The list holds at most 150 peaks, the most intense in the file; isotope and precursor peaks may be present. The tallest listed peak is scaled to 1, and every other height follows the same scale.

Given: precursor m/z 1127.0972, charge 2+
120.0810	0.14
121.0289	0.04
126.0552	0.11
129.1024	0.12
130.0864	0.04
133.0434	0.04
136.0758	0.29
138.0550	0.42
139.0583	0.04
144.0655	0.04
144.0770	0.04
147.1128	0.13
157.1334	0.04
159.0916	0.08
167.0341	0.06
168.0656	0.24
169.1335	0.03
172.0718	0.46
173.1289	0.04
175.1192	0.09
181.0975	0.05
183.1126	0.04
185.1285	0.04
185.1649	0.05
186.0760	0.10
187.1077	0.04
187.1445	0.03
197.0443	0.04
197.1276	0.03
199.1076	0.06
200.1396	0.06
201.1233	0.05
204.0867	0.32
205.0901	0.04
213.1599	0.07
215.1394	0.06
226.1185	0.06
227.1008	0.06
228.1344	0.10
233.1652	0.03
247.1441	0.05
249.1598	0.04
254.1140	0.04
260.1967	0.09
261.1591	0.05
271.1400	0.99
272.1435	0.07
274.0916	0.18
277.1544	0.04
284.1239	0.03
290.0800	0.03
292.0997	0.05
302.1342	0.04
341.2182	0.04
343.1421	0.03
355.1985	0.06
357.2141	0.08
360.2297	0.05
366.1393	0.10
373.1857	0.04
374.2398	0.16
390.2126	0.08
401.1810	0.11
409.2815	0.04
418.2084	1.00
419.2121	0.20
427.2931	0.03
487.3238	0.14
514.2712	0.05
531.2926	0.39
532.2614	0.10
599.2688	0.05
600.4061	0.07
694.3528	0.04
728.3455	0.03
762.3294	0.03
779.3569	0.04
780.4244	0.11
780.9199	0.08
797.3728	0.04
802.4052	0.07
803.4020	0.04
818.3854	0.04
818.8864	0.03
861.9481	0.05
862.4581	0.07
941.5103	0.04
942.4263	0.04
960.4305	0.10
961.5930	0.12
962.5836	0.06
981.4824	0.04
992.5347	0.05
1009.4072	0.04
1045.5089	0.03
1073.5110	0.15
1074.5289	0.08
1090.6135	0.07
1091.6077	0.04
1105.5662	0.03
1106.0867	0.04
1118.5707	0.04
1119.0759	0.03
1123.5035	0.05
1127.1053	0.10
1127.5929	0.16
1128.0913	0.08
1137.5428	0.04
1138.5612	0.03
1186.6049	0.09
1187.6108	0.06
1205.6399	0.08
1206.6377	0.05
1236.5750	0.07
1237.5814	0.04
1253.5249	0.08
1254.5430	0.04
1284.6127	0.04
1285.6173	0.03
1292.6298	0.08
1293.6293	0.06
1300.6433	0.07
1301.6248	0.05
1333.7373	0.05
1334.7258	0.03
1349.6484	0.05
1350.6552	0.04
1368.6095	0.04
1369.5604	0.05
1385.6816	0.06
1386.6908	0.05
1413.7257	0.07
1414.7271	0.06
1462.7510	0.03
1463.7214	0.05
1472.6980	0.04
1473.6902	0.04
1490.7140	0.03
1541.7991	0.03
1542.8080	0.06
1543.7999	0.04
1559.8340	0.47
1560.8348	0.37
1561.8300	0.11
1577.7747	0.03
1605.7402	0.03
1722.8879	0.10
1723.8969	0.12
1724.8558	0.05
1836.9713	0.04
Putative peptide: (carb)-QVFLYPEKDEPTYILNIK
Chance of being right: 0.90
Other possibilities: -
Modifications: carbamylation on the N-terminus; Elemental formula: C106H161N23O31; Bonds covered: 14 of 17; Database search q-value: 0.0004; Source protein: Apolipoprotein B-100 (APOB, P04114); Taxon: Homo sapiens; Order not fixed by the main ion series: P6-E7, E10-T12
Annotated peaks:
120.0810 → imm. F
129.1024 → y1-H2O
130.0864 → y1-NH3
136.0758 → imm. Y
144.0770 → a1
147.1128 → y1
172.0718 → b1
181.0975 → int(PT-H2O)
199.1076 → int(PT)
200.1396 → int(LN-CO)
227.1008 → int(PE)
228.1344 → int(LN)
233.1652 → int(FL-CO)
247.1441 → int(VF)
249.1598 → int(LY-CO)
254.1140 → b2-NH3
260.1967 → y2
261.1591 → int(FL)
271.1400 → b2
272.1435 → b2 iso1
277.1544 → int(LY)
341.2182 → int(ILN)
355.1985 → int(PEK)
357.2141 → y3-NH3
360.2297 → int(VFL)
374.2398 → y3
390.2126 → a3
401.1810 → b3-NH3
418.2084 → b3
419.2121 → b3 iso1
487.3238 → y4
514.2712 → b4-NH3
531.2926 → b4
599.2688 → int(PEKDE)
600.4061 → y5
694.3528 → b5
780.4244 → y13^2+
780.9199 → y13^2+ iso1
818.3854 → b13-H2O^2+
818.8864 → b13-H2O^2+ iso1
861.9481 → y14^2+
1090.6135 → y9
1091.6077 → y9 iso1
1118.5707 → p-NH3^2+
1119.0759 → p-NH3^2+ iso1
1205.6399 → y10
1206.6377 → y10 iso1
1333.7373 → y11
1472.6980 → b12-H2O
1473.6902 → b12-H2O iso1
1490.7140 → b12
1542.8080 → y13-NH3
1543.7999 → y13-NH3 iso1
1559.8340 → y13
1560.8348 → y13 iso1
1561.8300 → y13 iso2
1722.8879 → y14
1723.8969 → y14 iso1

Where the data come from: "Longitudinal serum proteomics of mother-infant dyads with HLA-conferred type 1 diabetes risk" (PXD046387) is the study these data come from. Source organism: Homo sapiens. Conditions of this sample: material: serum; clinical group: HLA-conferred type 1 diabetes risk; time: time of delivery. Protease used: trypsin. The fragmentation method was HCD, and the measurements were made on Q Exactive HF.